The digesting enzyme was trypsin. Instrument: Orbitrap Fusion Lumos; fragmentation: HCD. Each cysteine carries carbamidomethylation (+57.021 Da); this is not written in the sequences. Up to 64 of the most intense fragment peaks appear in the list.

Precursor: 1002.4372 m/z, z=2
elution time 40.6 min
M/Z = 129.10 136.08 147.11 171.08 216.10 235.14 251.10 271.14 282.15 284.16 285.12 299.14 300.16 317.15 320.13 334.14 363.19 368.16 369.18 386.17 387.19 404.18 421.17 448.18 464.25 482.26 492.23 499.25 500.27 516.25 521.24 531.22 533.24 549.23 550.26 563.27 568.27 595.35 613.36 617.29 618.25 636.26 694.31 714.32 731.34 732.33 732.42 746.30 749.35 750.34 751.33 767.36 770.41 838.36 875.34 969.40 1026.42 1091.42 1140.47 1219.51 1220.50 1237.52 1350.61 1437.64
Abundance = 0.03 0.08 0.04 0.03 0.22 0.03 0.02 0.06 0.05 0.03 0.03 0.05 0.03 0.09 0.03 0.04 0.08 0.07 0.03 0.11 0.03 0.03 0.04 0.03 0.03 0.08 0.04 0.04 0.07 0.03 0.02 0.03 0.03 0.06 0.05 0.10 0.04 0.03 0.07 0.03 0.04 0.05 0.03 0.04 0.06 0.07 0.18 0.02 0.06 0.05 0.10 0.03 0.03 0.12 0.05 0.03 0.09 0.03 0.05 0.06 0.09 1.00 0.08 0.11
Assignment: TNTSYSLPNGMSGMAESEK
Confidence: very high, 99%
PTMs: none
Precursor mass error: -0.7 ppm
Explained intensity: 64%
Backbone bonds with an ion: 16 of 18
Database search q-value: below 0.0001
Observed mass: 2002.860 Da
Order not shown by the fragments: T1-N2, S17-E18
Ion assignments: 1237.52 (y12), 216.10 (b2), 838.36 (y8), 1437.64 (y14), 386.17 (b4-H2O), 751.33 (y7), 563.27 (y5), 1026.42 (y10), 1220.50 (y12-NH3), 317.15 (b3), 1350.61 (y13), 136.08 (imm(Y)), 363.19 (y3), 749.35 (b7-H2O), 1219.51 (y12-H2O), 549.23 (b5-H2O), 636.26 (b6-H2O), 1140.47 (y11), 299.14 (b3-H2O), 750.34 (b7-NH3), 492.23 (y4), 147.11 (y1), 404.18 (b4), 129.10 (y1-H2O), 969.40 (y9), 767.36 (b7), 694.31 (y6), 251.10 (int SY)